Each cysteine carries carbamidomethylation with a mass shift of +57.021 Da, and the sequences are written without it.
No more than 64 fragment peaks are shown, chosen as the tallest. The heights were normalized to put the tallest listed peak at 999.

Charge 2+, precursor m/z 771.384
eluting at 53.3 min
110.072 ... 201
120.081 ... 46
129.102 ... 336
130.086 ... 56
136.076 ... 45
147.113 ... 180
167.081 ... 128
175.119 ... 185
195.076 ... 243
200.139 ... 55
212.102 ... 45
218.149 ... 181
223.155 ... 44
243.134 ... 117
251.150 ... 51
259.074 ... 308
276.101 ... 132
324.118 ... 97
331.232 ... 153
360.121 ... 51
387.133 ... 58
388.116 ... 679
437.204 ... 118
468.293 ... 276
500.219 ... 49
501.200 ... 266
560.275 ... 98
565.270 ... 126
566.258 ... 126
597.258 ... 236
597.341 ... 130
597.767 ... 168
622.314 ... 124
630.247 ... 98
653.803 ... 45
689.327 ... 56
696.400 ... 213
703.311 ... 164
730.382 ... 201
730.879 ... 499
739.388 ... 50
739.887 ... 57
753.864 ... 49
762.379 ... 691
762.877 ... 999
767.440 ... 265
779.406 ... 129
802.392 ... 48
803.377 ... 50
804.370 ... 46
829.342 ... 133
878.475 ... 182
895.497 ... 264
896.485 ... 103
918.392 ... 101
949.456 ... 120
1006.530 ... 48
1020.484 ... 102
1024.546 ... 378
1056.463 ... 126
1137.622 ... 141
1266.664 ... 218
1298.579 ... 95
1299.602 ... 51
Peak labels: y1 147.113; y2 218.149; y3 331.232; y4 468.293; y5 597.341; y6 696.400; y7 767.440; y8 895.497; y9 1024.546; y10 1137.622; y11 1266.664; b2 276.101; y1-H2O 129.102; y1-NH3 130.086; y2-H2O 200.139; y8-NH3 878.475; y9-H2O 1006.530; b2-CH4SO 212.102; b2-NH3 259.074; b3-H2O 387.133; b3-NH3 388.116; b4-H2O 500.219; b4-NH3 501.200; b5-NH3 630.247; b7-NH3 829.342; b9-H2O 1056.463; b11-H2O^2 653.803; b12-H2O^2 689.327; prec-CH4SO^2 739.388; prec-H2O^2 762.379; prec-NH3^2 762.877; int(HI-CO) 223.155; int(EL) 243.134; int(HI) 251.150; immonium H 110.072; prec-CH4SO^2 M+1 739.887
Top candidate: QM[Oxidation]ELEQAVEHIAK [99%]
Mods: oxidation on M2 | Formula: C65H108N18O23S | Intensity explained: 67% | Bonds covered: 11 of 12 | Stretches of unproven order: Q1-M2

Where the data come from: The sample is from Homo sapiens. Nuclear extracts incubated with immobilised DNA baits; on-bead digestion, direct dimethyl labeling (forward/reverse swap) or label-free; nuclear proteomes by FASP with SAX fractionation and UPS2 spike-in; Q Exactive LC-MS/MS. The proteins underwent trypsin digestion. Fragmented by HCD.